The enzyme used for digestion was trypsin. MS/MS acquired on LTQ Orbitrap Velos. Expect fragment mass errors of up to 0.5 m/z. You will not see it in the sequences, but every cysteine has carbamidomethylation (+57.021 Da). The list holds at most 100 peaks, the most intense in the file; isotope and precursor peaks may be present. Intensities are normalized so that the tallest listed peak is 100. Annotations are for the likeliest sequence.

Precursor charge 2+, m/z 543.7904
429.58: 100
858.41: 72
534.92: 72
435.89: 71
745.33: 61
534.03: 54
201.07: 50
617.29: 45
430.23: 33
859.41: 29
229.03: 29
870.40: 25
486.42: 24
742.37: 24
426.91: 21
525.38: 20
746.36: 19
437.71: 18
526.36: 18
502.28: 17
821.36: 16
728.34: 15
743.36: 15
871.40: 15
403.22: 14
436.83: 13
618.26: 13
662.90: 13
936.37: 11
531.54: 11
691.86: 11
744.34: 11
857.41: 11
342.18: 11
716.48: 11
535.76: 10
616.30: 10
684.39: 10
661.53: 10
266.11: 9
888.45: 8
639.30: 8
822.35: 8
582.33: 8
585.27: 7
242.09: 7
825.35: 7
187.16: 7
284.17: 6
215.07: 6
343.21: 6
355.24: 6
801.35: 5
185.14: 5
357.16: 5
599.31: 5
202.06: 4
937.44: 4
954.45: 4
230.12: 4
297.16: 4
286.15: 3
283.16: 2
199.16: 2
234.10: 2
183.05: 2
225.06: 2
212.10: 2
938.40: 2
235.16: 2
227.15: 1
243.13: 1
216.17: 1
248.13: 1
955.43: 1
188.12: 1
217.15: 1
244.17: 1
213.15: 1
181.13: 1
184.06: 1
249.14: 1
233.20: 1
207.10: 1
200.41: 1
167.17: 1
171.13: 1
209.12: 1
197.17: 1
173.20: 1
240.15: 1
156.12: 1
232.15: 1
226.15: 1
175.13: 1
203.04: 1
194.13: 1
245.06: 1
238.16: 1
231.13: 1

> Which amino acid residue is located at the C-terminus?
Residue: lysine (K).

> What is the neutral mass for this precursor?
The value is 1085.566 Da, the product of (m/z − 1.00728) and 2.

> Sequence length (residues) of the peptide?
Residue count: 9.

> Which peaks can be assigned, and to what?
y2 266.11, y3 403.22, y4 502.28, y5 617.29, y6 745.33, y7 858.41, y7^2 429.58, y8^2 486.42, b2 229.03, b3 342.18, b5 585.27, b6 684.39, b7 821.36, b8 936.37, y5-H2O 599.31, y6-NH3 728.34, y8-NH3 954.45, a2 201.07, precursor-H2O^2 534.92, y5 M+1 618.26, y6 M+1 746.36, b7 M+1 822.35, y7 M+1 859.41, b8 M+1 937.44, y8-NH3 M+1 955.43

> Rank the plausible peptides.
DILQDVHDK(+4)
Match confidence: 99%

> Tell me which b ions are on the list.
b2, b3, b5, b6, b7 and b8.

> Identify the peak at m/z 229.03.
m/z 229.03, ion b2, the first 2 residues (DI), charge 1+.

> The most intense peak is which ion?
m/z 429.58 is identified as y7^2, representing the last 7 residues (LQDVHDK), charge 2+.